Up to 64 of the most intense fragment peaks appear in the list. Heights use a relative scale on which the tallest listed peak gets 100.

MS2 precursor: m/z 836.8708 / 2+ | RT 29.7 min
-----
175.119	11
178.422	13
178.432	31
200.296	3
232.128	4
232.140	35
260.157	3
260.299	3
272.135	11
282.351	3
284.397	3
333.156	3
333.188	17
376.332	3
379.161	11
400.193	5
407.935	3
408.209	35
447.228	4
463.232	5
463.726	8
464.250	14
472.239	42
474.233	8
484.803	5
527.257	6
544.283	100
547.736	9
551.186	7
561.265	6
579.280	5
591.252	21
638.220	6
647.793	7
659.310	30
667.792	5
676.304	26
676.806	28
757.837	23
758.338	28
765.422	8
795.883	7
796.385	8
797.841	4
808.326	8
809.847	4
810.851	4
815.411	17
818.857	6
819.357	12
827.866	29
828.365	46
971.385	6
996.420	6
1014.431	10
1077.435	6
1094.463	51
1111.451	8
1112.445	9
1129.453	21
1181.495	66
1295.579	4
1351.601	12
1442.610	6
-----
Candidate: GTYGLSC[Trioxidation]QRDPNTGR
Posterior probability: 0.90
Modified residues: trioxidation on C7
Molecular formula: C65H105N23O27S
Monoisotopic mass: 1671.7271 Da
Precursor error: -0.0 ppm
Order not fixed by the main ion series: G1-T2
Fragment annotation: 175.119 -> y(1), 232.140 -> y(2), 333.188 -> y(3), 447.228 -> y(4), 544.283 -> y(5), 659.310 -> y(6), 815.411 -> y(7), 408.209 -> y(7)++, 472.239 -> y(8)++, 1094.463 -> y(9), 547.736 -> y(9)++, 1181.495 -> y(10), 591.252 -> y(10)++, 647.793 -> y(11)++, 1351.601 -> y(12), 676.304 -> y(12)++, 757.837 -> y(13)++, 379.161 -> b(4), 579.280 -> b(6), 1014.431 -> b(9), 1129.453 -> b(10), 527.257 -> y(5)-NH3, 463.232 -> y(8)-H2O++, 463.726 -> y(8)-NH3++, 1077.435 -> y(9)-NH3, 667.792 -> y(12)-NH3++, 474.233 -> b(5)-H2O, 561.265 -> b(6)-H2O, 996.420 -> b(9)-H2O, 1111.451 -> b(10)-H2O, 827.866 -> prec-H2O++, 272.135 -> internal-RD, 400.193 -> internal-QRD, 551.186 -> internal-C[Trioxidation]QRD, 676.806 -> y(12)++ M+1, 758.338 -> y(13)++ M+1, 828.365 -> prec-H2O++ M+1

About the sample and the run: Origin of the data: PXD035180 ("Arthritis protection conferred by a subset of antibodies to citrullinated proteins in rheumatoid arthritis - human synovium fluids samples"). Taxon: Homo sapiens. Conditions of this sample: material: synovial fluid, immunoprecipitated; clinical group: rheumatoid arthritis. The protease here was trypsin. Spectra were recorded on Orbitrap Fusion Lumos using HCD fragmentation.